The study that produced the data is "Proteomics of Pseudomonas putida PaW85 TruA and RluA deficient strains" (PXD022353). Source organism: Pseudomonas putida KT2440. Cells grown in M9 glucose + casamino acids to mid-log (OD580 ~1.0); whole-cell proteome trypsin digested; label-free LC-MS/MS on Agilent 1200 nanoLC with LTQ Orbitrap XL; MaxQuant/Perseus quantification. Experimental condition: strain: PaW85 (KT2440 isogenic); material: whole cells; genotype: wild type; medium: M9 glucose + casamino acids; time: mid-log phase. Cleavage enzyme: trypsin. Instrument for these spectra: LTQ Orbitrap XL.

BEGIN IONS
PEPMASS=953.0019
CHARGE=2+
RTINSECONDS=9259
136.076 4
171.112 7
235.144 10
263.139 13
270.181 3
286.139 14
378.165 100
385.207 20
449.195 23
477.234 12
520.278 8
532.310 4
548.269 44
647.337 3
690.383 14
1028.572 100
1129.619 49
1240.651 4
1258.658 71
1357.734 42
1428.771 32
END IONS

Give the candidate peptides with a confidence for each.
VYDVAVETPLQSAGQLSK
Posterior probability: 99%

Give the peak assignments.
136.076,imm Y
171.112,internal-VA
235.144,a2
263.139,b2
270.181,internal-VAV
286.139,internal-DVA
378.165,b3
385.207,internal-DVAV
477.234,b4
520.278,a5
532.310,y5
548.269,b5
647.337,b6
690.383,y7
1028.572,y10
1129.619,y11
1240.651,y12-18
1258.658,y12
1357.734,y13
1428.771,y14

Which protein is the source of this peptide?
L-threonine dehydratase (ilvA-II, Q88CN1), residues 14 to 31.

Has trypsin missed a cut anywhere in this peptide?
Zero missed sites.

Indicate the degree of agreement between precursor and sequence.
We calculate m/z 953.0018, so the error is +0.1 ppm.